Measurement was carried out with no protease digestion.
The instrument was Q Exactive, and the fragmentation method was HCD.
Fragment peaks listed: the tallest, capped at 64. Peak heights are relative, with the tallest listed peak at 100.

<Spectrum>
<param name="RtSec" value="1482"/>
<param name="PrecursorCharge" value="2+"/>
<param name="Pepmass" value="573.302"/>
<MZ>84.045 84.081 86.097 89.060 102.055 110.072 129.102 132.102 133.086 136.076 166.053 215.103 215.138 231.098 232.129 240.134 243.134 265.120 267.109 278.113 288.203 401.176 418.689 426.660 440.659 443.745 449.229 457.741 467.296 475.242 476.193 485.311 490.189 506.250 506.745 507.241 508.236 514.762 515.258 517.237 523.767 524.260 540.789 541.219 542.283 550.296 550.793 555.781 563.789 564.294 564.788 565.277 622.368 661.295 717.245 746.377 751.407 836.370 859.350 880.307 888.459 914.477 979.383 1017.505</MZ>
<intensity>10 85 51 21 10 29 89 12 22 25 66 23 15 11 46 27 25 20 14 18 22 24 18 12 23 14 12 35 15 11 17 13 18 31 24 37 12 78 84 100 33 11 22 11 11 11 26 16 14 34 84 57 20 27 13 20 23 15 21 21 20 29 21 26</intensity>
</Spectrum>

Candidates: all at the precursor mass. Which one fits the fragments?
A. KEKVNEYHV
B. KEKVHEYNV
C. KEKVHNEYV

B: KEKVHEYNV.

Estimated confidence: near certain
Annotation: 84.081: imm K-NH3; 564.788: parent-NH3++; 514.762: b8++; 232.129: y2+; 457.741: b7++; 564.294: parent-H2O++; 506.250: b8-NH3++; 110.072: imm H; 914.477: b7+; 240.134: b2-H2O+; 661.295: y5+; 1017.505: y8+; 136.076: imm Y; 215.103: y2-NH3+; 751.407: b6+; 622.368: b5+; 888.459: y7+; 467.296: b4-H2O+; 485.311: b4+; 449.229: b7-NH3++; 102.055: imm E; 84.045: imm E-H2O